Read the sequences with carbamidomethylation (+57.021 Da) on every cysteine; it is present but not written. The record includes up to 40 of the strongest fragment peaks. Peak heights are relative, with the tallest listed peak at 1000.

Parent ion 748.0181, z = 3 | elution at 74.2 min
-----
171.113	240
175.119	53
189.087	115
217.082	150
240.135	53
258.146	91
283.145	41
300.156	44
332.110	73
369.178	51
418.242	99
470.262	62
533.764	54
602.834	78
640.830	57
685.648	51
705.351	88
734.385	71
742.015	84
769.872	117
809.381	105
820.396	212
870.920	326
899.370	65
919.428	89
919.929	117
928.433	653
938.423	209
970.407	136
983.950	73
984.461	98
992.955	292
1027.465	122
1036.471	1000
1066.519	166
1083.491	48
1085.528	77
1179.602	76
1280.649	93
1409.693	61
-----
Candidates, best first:
#1 GLSEDTTEETLKES(+27.99)FEGSVR (85%)
#2 something unlisted (15%)
Calculated mass: 2241.0285 Da; Share of listed intensity explained: 86%; Cleavages seen: 14 of 19; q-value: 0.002; Protein match: Nucleolin (Ncl, A0A8C2QPD9); Location: 579-598; Organism: Cricetulus griseus; Observed mass: 2241.032 Da
Peaks accounted for:
-----
171.113	240 "b2"
175.119	53 "y1"
189.087	115 "internal SE-CO"
217.082	150 "internal SE"
240.135	53 "b3-H2O"
258.146	91 "b3"
283.145	41 "none"
300.156	44 "none"
332.110	73 "internal SED"
369.178	51 "b4-H2O"
418.242	99 "y4"
470.262	62 "none"
533.764	54 "y9^2+"
602.834	78 "none"
640.830	57 "y11^2+"
685.648	51 "none"
705.351	88 "y12^2+"
734.385	71 "none"
742.015	84 "p-H2O^3+"
769.872	117 "y13^2+"
809.381	105 "y7"
820.396	212 "y14^2+"
870.920	326 "y15^2+"
899.370	65 "none"
919.428	89 "y16-H2O^2+"
919.929	117 "y16-NH3^2+"
928.433	653 "y16^2+"
938.423	209 "y8"
970.407	136 "none"
983.950	73 "y17-H2O^2+"
984.461	98 "none"
992.955	292 "y17^2+"
1027.465	122 "y18-H2O^2+"
1036.471	1000 "y18^2+"
1066.519	166 "y9"
1083.491	48 "none"
1085.528	77 "none"
1179.602	76 "y10"
1280.649	93 "y11"
1409.693	61 "y12"
-----

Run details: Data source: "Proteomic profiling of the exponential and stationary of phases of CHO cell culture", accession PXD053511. Species: Cricetulus griseus. Cells treated briefly with cycloheximide, pelleted, RIPA lysis with sonication, semi-automated SP3 tryptic digestion; nano-LC C18 (50 cm PepMap) 140 min gradient, Orbitrap Eclipse positive-mode DDA with HCD, Orbitrap MS2. Recorded for this sample: strain: CHO-K1GS (non-antibody producing); material: cell pellet; medium: CD FortiCHO with 4 mM L-glutamine; treatment: cycloheximide before harvest; dose: 100 µg/ml for 5 min; time: 96 h (exponential phase). Digested with trypsin. Acquisition: HCD on Orbitrap Eclipse.